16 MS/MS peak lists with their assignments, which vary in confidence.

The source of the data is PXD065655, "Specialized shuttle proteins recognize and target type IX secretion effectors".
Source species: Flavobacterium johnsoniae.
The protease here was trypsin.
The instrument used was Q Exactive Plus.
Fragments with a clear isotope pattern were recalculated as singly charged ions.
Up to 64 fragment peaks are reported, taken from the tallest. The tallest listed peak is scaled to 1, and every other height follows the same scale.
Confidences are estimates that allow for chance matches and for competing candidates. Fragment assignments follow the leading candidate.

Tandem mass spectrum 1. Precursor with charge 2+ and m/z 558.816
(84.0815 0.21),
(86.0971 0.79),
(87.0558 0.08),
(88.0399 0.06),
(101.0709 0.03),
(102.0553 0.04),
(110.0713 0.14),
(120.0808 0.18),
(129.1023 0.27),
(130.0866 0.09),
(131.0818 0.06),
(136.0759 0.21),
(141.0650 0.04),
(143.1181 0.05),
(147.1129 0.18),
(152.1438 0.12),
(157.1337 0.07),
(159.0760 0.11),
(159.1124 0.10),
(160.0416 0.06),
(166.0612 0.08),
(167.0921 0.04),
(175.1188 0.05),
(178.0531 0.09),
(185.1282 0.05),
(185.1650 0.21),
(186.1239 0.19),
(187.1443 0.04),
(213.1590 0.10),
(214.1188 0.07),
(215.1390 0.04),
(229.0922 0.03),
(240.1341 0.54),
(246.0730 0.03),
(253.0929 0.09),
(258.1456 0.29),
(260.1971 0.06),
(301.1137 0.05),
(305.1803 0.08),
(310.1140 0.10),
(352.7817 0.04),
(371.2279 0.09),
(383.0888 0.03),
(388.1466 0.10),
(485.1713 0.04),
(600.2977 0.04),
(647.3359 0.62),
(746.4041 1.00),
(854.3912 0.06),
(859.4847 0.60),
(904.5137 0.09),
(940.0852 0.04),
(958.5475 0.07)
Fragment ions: 84.0815 (immonium K-NH3), 86.0971 (immonium L/I), 101.0709 (immonium Q), 129.1023 (y1-H2O), 130.0866 (y1-NH3), 131.0818 (a2), 141.0650 (b2-H2O), 147.1129 (y1), 159.0760 (b2), 185.1650 (internal VI-CO), 213.1590 (internal VI), 240.1341 (b3-H2O), 258.1456 (b3), 260.1971 (y2), 301.1137 (internal D[Carbamidomethyl]Q), 371.2279 (b4), 388.1466 (internal SD[Carbamidomethyl]Q), 647.3359 (y5), 746.4041 (y6), 859.4847 (y7), 958.5475 (y8)
Top candidate: ASVIVSD[Carbamidomethyl]QLK (likely)

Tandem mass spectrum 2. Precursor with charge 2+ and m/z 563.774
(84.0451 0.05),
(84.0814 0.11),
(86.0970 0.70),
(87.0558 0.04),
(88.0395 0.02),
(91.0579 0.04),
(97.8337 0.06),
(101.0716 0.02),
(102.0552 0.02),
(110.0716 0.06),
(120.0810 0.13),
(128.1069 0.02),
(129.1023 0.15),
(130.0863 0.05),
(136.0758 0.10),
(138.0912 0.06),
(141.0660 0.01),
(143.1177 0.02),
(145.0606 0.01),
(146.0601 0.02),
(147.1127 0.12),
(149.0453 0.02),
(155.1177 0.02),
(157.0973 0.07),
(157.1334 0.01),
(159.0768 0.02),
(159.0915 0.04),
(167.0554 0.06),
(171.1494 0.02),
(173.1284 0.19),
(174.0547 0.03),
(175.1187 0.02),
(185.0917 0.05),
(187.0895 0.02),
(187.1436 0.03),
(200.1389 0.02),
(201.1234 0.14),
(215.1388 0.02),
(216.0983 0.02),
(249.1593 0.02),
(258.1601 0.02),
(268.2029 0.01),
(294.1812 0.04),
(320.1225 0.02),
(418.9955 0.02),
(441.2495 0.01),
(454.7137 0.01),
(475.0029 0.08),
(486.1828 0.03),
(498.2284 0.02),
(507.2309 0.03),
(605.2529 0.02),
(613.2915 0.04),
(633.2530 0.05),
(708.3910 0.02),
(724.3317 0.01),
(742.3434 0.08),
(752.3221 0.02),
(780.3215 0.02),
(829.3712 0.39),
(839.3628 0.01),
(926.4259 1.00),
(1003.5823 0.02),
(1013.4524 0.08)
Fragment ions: 84.0451 (immonium E-H2O), 84.0814 (immonium K-NH3), 86.0970 (immonium L/I), 102.0552 (immonium E), 120.0810 (immonium F), 129.1023 (y1-H2O), 130.0863 (y1-NH3), 147.1127 (y1), 157.0973 (internal SP-CO), 173.1284 (a2), 185.0917 (internal SP), 201.1234 (b2), 294.1812 (y2), 320.1225 (internal D[Carbamidomethyl]F), 441.2495 (y3), 454.7137 (y7-H2O++), 486.1828 (internal PSED[Carbamidomethyl]), 498.2284 (y8-H2O++), 507.2309 (y8++), 613.2915 (y4), 633.2530 (internal PSED[Carbamidomethyl]F), 724.3317 (y5-H2O), 742.3434 (y5), 780.3215 (internal PSED[Carbamidomethyl]FF), 829.3712 (y6), 926.4259 (y7), 1013.4524 (y8)
Top candidate: ISPSED[Carbamidomethyl]FFK (likely)

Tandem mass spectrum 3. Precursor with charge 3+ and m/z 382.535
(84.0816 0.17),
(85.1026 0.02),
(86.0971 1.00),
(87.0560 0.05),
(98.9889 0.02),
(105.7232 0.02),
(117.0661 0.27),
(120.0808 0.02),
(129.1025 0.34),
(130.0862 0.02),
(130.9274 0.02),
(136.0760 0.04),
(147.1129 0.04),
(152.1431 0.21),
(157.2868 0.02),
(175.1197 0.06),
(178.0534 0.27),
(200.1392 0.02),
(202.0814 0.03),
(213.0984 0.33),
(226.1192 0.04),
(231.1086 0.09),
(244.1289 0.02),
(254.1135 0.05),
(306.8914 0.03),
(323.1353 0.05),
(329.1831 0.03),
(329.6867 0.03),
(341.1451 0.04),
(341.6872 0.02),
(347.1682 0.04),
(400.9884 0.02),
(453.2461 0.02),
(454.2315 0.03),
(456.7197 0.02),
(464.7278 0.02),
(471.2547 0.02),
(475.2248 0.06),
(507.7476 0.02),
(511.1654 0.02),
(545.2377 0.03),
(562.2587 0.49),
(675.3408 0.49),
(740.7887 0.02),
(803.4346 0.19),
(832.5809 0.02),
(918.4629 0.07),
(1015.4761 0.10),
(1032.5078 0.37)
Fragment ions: 84.0816 (immonium K-NH3), 86.0971 (immonium L/I), 87.0560 (immonium N), 175.1197 (y1), 200.1392 (a2), 244.1289 (internal DK), 329.1831 (internal LSQ), 347.1682 (y2), 453.2461 (b4-H2O), 454.2315 (b4-NH3), 471.2547 (b4), 475.2248 (y3), 507.7476 (y8-H2O++), 545.2377 (y4-NH3), 562.2587 (y4), 675.3408 (y5), 803.4346 (y6), 918.4629 (y7), 1015.4761 (y8-NH3), 1032.5078 (y8)
Top candidate: INDKLSQD[Carbamidomethyl]R (probable)
Monoisotopic mass: 1144.5837 Da

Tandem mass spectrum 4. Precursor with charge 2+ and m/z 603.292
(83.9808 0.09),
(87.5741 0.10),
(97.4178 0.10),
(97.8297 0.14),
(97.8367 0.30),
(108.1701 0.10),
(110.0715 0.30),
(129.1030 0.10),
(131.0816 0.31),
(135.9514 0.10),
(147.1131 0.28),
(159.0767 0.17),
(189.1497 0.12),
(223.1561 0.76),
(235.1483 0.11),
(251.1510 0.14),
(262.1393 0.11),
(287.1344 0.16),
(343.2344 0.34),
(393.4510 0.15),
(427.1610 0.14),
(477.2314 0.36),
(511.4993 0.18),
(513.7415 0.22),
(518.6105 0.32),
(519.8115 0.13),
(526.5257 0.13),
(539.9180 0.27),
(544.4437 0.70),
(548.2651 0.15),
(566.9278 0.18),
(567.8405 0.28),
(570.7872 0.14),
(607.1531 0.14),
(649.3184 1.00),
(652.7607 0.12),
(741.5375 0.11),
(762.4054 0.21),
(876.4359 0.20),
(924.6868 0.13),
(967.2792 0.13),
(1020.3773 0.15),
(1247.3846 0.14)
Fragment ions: 129.1030 (y1-H2O), 131.0816 (a2), 147.1131 (y1), 159.0767 (b2), 262.1393 (y2), 287.1344 (internal TAN), 427.1610 (b5-NH3), 477.2314 (y4), 548.2651 (y5), 649.3184 (y6), 762.4054 (y7), 876.4359 (y8)
Top candidate: ASGNNITANTN[Deamidated]K (confident)
Monoisotopic mass: 1204.5684 Da

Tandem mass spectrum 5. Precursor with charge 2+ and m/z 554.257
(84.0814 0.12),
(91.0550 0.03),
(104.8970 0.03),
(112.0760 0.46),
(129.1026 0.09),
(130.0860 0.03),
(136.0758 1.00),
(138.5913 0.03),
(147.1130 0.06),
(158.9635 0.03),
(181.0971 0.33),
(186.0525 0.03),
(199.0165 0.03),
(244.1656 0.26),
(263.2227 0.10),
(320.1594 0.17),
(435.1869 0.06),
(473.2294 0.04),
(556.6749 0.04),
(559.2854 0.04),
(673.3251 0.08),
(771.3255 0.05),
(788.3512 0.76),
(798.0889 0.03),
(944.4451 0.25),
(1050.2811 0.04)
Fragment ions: 84.0814 (immonium K-NH3), 129.1026 (y1-H2O), 130.0860 (y1-NH3), 136.0758 (immonium Y), 147.1130 (y1), 244.1656 (y2), 320.1594 (b2), 435.1869 (b3), 559.2854 (y5), 673.3251 (y6), 771.3255 (y7-NH3), 788.3512 (y7), 944.4451 (y8)
Top candidate: YK[Formyl]DNNSNPK (probable)
Monoisotopic mass: 1106.4993 Da

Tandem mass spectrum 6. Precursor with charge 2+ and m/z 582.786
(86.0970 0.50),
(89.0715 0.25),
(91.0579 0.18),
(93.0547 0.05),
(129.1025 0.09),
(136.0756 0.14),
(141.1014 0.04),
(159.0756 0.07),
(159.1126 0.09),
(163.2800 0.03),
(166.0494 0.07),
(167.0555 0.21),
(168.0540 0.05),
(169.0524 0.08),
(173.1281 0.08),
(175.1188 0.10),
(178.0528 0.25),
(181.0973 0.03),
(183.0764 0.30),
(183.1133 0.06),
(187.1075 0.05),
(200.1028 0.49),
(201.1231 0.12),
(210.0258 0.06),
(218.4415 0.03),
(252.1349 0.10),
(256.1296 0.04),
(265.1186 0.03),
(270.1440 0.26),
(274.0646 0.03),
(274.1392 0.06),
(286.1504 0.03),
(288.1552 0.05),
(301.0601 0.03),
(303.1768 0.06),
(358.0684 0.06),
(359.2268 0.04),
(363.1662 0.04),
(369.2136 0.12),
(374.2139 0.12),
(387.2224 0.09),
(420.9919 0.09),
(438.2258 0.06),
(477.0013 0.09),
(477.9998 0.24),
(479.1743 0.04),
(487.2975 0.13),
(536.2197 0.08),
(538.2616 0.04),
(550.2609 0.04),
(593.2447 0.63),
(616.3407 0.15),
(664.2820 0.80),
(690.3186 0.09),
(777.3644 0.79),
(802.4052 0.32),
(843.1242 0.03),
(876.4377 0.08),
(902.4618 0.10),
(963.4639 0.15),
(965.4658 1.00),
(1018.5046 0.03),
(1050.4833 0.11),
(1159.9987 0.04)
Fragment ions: nothing assigned
Top candidate: unknown

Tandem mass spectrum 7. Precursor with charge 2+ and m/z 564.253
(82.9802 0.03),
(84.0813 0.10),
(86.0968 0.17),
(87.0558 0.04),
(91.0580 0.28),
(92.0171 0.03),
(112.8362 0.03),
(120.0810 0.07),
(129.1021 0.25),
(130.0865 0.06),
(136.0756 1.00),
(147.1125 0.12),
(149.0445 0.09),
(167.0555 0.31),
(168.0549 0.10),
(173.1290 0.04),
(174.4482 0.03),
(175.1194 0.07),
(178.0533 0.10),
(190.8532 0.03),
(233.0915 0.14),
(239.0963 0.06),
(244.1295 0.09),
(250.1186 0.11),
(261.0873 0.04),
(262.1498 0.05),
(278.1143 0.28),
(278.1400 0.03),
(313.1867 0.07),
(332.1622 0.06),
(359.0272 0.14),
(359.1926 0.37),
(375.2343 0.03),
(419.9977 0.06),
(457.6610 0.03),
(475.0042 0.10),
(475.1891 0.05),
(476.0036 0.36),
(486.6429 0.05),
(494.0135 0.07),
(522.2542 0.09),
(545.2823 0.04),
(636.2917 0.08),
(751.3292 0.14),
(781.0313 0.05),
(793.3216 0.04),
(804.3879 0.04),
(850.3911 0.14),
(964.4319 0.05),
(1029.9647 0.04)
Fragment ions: 84.0813 (immonium K-NH3), 87.0558 (immonium N), 129.1021 (y1-H2O), 130.0865 (y1-NH3), 136.0756 (immonium Y), 147.1125 (y1), 244.1295 (y2-H2O), 250.1186 (a2), 261.0873 (b2-NH3), 278.1143 (b2), 359.1926 (y3), 475.1891 (b4-NH3), 522.2542 (y4), 636.2917 (y5), 751.3292 (y6), 850.3911 (y7), 964.4319 (y8)
Top candidate: YNVDNYPS[Formyl]K (probable)
Monoisotopic mass: 1126.4931 Da

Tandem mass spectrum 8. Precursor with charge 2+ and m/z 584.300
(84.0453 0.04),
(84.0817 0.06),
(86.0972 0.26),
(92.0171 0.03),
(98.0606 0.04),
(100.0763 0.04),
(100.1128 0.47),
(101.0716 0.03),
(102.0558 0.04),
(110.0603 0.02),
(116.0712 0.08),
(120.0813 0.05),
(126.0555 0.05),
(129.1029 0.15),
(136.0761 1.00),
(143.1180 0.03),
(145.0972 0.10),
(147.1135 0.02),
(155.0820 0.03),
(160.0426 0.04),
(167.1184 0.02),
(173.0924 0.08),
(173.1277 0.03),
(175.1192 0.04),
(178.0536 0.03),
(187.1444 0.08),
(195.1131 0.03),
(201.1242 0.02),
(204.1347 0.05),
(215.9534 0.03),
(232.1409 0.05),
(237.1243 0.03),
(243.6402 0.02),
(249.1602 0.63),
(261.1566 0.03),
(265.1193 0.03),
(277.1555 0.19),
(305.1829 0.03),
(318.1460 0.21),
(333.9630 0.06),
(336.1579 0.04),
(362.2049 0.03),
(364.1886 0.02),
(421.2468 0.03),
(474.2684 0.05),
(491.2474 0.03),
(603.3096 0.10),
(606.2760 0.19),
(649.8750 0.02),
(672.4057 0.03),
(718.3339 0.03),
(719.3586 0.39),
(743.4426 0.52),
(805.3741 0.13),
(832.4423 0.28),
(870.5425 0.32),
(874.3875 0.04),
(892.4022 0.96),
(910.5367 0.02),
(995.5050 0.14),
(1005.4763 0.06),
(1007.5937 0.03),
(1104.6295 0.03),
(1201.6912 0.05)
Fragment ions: 84.0817 (immonium K-NH3), 86.0972 (immonium L/I), 129.1029 (y1-H2O), 136.0761 (immonium Y), 145.0972 (a2), 147.1135 (y1), 155.0820 (b2-H2O), 173.0924 (b2), 204.1347 (y2), 305.1829 (y3), 318.1460 (b3-H2O), 336.1579 (b3), 491.2474 (y4), 606.2760 (y5), 719.3586 (y6), 832.4423 (y7), 995.5050 (y8)
Top candidate: ATYLIDE[Carbamidomethyl]TGK (likely)

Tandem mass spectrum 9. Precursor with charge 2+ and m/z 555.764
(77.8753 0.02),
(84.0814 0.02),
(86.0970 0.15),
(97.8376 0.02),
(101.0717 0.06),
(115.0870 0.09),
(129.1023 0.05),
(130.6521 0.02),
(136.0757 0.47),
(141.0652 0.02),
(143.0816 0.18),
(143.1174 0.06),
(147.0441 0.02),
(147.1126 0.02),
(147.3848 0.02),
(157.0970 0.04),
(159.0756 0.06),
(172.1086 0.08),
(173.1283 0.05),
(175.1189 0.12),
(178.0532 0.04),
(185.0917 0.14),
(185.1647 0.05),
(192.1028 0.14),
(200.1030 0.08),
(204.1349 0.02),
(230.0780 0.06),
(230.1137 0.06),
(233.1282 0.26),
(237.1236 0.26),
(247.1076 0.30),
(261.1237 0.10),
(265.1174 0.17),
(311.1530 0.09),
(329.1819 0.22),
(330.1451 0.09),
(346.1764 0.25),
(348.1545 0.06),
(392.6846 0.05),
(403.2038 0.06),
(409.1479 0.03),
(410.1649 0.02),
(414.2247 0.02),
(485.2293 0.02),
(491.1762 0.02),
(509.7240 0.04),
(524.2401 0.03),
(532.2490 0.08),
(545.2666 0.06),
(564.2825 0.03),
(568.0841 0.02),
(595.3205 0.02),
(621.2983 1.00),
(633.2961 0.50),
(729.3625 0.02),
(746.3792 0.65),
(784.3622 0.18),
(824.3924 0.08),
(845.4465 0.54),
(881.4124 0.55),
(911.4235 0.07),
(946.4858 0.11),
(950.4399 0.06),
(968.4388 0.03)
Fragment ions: 115.0870 (a2), 136.0757 (immonium Y), 143.0816 (b2), 175.1189 (y1), 230.1137 (b3), 311.1530 (y4++), 330.1451 (internal SPY-H2O), 348.1545 (internal SPY), 392.6846 (y5++), 621.2983 (y4), 784.3622 (y5), 881.4124 (y6), 950.4399 (y7-H2O), 968.4388 (y7)
Top candidate: AASPYPYE[Carbamidomethyl]R (likely)

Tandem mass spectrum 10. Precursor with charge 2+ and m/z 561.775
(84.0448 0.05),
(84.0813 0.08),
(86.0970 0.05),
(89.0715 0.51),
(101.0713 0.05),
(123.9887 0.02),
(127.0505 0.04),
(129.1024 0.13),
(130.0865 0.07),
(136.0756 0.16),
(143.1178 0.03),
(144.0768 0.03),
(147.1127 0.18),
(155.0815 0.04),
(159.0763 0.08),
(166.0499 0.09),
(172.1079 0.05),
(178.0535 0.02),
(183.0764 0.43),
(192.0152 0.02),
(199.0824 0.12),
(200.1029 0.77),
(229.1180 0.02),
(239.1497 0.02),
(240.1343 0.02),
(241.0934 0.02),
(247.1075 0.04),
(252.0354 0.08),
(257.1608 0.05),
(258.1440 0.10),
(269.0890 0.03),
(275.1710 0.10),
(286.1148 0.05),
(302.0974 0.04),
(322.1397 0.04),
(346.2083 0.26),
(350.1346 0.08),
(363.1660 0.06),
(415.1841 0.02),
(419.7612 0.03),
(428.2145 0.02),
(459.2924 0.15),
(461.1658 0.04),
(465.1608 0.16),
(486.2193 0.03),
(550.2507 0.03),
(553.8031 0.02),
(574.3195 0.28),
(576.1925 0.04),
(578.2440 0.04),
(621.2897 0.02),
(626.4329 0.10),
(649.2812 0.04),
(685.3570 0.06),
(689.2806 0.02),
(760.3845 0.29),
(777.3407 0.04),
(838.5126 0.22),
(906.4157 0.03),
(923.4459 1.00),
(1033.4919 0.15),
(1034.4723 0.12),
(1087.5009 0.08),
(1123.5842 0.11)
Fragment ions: 84.0448 (immonium Q-NH3), 84.0813 (immonium K-NH3), 86.0970 (immonium L/I), 101.0713 (immonium Q), 129.1024 (y1-H2O), 130.0865 (y1-NH3), 136.0756 (immonium Y), 147.1127 (y1), 172.1079 (a2), 183.0764 (b2-NH3), 200.1029 (b2), 229.1180 (internal DI), 257.1608 (y2-H2O), 258.1440 (y2-NH3), 275.1710 (y2), 302.0974 (internal E[Carbamidomethyl]D), 322.1397 (internal YE[Carbamidomethyl]-CO), 346.2083 (y3), 350.1346 (internal YE[Carbamidomethyl]), 363.1660 (b3), 415.1841 (internal E[Carbamidomethyl]DI), 428.2145 (internal DIAQ), 459.2924 (y4), 465.1608 (internal YE[Carbamidomethyl]D), 486.2193 (internal E[Carbamidomethyl]DIA), 574.3195 (y5), 578.2440 (internal YE[Carbamidomethyl]DI), 760.3845 (y6), 777.3407 (b6), 906.4157 (y7-NH3), 923.4459 (y7), 1033.4919 (y8-H2O), 1034.4723 (y8-NH3)
Top candidate: AQYE[Carbamidomethyl]DIAQK (likely)

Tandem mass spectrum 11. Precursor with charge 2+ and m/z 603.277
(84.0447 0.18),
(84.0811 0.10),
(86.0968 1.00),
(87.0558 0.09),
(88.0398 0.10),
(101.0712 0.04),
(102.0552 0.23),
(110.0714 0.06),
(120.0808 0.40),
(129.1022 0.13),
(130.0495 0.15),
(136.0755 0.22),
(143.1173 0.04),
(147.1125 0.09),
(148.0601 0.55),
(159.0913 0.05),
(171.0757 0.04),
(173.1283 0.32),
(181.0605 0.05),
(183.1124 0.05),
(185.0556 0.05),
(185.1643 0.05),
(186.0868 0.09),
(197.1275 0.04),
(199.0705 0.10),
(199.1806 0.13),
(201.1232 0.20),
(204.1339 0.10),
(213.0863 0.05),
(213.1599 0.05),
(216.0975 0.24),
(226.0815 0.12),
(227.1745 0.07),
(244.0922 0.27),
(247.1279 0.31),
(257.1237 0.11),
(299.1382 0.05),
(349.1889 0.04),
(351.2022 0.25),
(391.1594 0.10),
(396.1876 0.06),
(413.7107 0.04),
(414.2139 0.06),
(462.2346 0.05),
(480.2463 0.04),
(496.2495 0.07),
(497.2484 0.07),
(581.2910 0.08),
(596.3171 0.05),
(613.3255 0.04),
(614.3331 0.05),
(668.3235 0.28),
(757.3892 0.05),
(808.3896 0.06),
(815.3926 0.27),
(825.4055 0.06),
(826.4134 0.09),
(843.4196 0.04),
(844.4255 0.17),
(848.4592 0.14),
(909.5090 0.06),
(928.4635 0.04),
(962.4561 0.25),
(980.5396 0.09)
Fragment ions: 84.0447 (immonium E-H2O), 84.0811 (immonium K-NH3), 87.0558 (a1), 102.0552 (immonium E), 120.0808 (immonium F), 129.1022 (y1-H2O), 147.1125 (y1), 216.0975 (a2), 226.0815 (b2-H2O), 244.0922 (b2), 391.1594 (b3), 462.2346 (y3-H2O), 480.2463 (y3), 581.2910 (y4), 668.3235 (y5), 815.3926 (y6), 962.4561 (y7)
Top candidate: NEFFSTE[Carbamidomethyl]FK (unlikely)

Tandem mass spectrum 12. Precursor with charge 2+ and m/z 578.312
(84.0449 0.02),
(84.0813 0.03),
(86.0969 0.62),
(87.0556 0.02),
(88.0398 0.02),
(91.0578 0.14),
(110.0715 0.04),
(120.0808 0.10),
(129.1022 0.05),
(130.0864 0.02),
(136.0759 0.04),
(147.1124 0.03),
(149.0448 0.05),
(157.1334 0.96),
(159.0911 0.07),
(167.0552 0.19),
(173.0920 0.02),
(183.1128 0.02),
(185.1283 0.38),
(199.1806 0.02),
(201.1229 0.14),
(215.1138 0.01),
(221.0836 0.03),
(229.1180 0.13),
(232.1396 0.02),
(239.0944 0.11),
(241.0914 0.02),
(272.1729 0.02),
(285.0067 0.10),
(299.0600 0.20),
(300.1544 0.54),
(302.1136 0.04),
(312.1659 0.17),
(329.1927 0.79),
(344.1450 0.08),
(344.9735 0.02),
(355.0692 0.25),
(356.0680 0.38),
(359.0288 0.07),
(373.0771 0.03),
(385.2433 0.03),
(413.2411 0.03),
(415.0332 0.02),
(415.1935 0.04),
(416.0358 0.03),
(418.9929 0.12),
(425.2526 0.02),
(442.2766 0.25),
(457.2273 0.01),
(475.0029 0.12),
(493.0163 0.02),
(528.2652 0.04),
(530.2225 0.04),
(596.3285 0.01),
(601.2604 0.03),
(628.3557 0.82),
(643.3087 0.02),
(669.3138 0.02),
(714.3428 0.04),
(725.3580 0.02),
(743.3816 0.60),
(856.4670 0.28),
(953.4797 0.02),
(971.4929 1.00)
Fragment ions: nothing assigned
Top candidate: unassigned

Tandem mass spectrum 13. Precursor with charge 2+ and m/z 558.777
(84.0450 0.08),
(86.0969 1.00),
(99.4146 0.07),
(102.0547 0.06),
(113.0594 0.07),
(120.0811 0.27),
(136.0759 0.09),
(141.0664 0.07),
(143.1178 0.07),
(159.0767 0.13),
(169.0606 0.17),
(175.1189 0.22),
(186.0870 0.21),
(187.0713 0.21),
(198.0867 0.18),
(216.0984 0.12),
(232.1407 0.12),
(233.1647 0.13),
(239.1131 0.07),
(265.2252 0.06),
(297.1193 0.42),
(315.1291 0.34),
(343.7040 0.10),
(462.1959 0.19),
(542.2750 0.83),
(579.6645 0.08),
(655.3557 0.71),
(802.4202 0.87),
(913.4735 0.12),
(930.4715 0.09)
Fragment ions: 84.0450 (immonium Q-NH3), 86.0969 (immonium L/I), 120.0811 (immonium F), 136.0759 (immonium Y), 159.0767 (a2), 169.0606 (b2-H2O), 175.1189 (y1), 187.0713 (b2), 198.0867 (internal SQ-H2O), 216.0984 (internal SQ), 232.1407 (y2), 297.1193 (b3-H2O), 315.1291 (b3), 462.1959 (b4), 542.2750 (y4), 655.3557 (y5), 802.4202 (y6), 930.4715 (y7)
Top candidate: [Formyl]-ASQFIYFGR (probable)
Monoisotopic mass: 1115.5400 Da

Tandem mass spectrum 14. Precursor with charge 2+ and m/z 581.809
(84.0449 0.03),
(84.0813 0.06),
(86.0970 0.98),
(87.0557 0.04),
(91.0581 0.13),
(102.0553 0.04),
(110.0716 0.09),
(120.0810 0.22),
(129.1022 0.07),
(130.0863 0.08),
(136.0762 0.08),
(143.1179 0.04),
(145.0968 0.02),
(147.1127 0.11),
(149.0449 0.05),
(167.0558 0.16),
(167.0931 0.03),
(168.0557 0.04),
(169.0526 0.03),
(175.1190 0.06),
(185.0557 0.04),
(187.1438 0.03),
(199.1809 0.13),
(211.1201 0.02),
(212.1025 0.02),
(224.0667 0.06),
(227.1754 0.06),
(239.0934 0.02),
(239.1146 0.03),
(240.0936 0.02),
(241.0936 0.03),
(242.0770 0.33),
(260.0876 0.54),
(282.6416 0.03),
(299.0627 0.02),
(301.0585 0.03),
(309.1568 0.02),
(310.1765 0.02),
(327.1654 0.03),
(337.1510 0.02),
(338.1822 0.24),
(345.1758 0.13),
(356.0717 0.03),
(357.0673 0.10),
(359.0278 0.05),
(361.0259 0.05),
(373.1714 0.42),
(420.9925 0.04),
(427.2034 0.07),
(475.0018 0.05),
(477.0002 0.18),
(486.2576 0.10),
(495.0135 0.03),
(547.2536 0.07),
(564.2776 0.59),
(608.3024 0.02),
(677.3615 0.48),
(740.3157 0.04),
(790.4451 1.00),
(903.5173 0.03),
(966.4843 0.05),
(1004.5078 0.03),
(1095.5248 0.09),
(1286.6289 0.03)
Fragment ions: 84.0449 (immonium E-H2O), 86.0970 (immonium L/I), 102.0553 (immonium E), 136.0762 (immonium Y), 175.1190 (y1), 185.0557 (b2-H2O), 199.1809 (internal II-CO), 227.1754 (internal II), 242.0770 (b3-H2O), 260.0876 (b3), 338.1822 (y2), 345.1758 (a4), 373.1714 (b4), 486.2576 (b5), 547.2536 (y4-NH3), 564.2776 (y4), 677.3615 (y5), 790.4451 (y6)
Top candidate: [Formyl]-SSGIILPEYR (probable)
Monoisotopic mass: 1161.6030 Da

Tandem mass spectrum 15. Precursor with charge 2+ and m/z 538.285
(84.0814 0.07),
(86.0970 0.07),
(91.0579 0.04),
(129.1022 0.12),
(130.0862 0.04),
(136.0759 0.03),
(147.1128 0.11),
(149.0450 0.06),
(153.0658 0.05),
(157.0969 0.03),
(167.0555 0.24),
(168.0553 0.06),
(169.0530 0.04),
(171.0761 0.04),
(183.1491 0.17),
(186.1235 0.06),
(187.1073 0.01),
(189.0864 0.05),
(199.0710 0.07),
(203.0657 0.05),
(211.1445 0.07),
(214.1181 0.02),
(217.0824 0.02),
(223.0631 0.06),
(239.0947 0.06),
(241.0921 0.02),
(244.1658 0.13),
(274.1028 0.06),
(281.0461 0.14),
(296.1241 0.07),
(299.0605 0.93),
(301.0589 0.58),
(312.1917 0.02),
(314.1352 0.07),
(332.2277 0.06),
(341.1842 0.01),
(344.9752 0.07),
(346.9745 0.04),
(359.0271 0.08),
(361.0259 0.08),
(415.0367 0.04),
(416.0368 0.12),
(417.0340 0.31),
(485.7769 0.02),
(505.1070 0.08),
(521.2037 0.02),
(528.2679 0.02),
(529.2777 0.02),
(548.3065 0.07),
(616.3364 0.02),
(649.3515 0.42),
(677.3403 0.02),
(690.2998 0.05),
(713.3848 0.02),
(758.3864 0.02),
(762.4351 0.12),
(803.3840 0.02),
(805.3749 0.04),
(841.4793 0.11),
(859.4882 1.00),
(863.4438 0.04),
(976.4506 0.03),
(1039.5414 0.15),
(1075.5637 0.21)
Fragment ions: 84.0814 (immonium K-NH3), 86.0970 (immonium L/I), 129.1022 (y1-H2O), 130.0862 (y1-NH3), 147.1128 (y1), 189.0864 (a2), 199.0710 (b2-H2O), 217.0824 (b2), 274.1028 (internal TDG), 296.1241 (b3-H2O), 312.1917 (internal TPI), 314.1352 (b3), 332.2277 (y3), 528.2679 (b5), 529.2777 (precursor-H2O++), 548.3065 (y5), 649.3515 (y6), 762.4351 (y7), 841.4793 (y8-H2O), 859.4882 (y8), 1075.5637 (precursor)
Top candidate: [Formyl]-STPITTDGKK (possible) / S[Formyl]TPITTDGKK (unlikely) / ST[Formyl]PITTDGKK (unlikely)
Positional isomers that this scan does not fully resolve.

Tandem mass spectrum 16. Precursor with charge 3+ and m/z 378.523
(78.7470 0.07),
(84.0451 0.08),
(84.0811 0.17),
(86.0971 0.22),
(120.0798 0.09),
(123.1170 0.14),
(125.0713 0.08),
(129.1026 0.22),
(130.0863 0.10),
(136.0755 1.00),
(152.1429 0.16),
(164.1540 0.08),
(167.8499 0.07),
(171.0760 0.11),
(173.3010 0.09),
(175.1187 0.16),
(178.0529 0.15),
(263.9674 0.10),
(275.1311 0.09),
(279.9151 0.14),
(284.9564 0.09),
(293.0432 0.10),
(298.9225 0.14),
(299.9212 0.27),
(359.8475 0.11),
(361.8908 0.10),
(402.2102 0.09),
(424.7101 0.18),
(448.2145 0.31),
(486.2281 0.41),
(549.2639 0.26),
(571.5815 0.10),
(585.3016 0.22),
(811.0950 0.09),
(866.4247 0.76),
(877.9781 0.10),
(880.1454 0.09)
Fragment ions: 84.0451 (immonium E-H2O), 175.1187 (y1), 275.1311 (y5++), 424.7101 (y8++), 448.2145 (y4), 486.2281 (b4), 549.2639 (y5), 585.3016 (b5)
Top candidate: ERAEVTGS[Formyl]TR (possible) / ERAEVTGST[Formyl]R (unlikely)
Positional isomers that this scan does not fully resolve.